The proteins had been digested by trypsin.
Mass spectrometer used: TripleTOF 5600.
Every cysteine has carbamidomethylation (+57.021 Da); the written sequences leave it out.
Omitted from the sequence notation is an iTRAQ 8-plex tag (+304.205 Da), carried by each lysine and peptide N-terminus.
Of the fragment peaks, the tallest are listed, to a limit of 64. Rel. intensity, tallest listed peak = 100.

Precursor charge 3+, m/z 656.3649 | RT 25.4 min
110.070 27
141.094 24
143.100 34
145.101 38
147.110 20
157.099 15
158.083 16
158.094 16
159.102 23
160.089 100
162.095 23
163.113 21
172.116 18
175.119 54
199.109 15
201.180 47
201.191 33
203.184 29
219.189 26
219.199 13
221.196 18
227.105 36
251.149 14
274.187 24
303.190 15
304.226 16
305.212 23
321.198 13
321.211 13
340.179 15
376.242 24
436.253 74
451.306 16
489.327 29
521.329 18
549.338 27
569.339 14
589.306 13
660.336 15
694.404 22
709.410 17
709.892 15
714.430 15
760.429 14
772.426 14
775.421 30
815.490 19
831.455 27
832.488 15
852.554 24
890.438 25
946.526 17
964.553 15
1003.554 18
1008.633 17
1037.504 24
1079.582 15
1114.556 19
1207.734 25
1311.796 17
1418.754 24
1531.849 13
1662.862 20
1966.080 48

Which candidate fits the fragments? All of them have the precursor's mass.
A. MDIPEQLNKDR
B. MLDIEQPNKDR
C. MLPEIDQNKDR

Option C. For the b and y ions, the match counts are 3 for A, 6 for B and 10 for C.

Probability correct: 99%
Annotated peaks:
m/z 158.094: y1-NH3
m/z 175.119: y1
m/z 305.212: intact tag
m/z 436.253: b1
m/z 549.338: b2
m/z 709.892: y9++
m/z 775.421: b4
m/z 946.526: y5-H2O
m/z 964.553: y5
m/z 1003.554: b6
m/z 1079.582: y6
m/z 1114.556: b7-NH3
m/z 1418.754: y9
m/z 1531.849: y10